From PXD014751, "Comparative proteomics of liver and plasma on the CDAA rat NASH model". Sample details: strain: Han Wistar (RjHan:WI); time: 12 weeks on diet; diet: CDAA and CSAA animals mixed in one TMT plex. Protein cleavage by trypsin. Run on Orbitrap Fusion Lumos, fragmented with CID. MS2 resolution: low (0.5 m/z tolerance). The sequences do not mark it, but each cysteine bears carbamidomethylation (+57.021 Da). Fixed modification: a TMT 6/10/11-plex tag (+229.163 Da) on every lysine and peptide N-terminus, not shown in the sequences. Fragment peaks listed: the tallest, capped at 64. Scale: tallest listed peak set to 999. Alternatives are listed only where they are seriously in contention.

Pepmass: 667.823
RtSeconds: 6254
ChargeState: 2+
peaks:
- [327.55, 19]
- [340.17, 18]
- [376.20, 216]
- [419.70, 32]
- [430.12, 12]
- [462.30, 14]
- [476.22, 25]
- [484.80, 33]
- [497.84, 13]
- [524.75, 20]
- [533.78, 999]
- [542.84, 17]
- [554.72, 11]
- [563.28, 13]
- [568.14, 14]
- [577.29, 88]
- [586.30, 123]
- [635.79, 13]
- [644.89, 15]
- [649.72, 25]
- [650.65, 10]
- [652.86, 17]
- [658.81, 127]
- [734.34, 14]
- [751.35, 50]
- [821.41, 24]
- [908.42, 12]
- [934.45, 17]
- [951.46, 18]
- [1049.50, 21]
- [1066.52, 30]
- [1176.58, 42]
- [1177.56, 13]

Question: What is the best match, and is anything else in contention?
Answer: SRYDSIDSY
Conf.: very strong

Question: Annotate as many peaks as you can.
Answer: b4 751.35; b4^2+ 376.20; b5^2+ 419.70; b6^2+ 476.22; b7 1066.52; b7^2+ 533.78; b8^2+ 577.29; b5-NH3 821.41; b7-NH3 1049.50; precursor-H2O^2+ 658.81

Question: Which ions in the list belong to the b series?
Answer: b4, b5, b6, b7 and b8.

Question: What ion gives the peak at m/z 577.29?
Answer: The ion at m/z 577.29 is b8^2+, corresponding to the first 8 residues (SRYDSIDS), charge 2+.

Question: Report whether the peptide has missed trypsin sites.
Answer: missed=1; after R2.

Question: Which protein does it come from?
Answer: Glutamate--cysteine ligase catalytic subunit (Gclc, P19468), residues 327 to 335.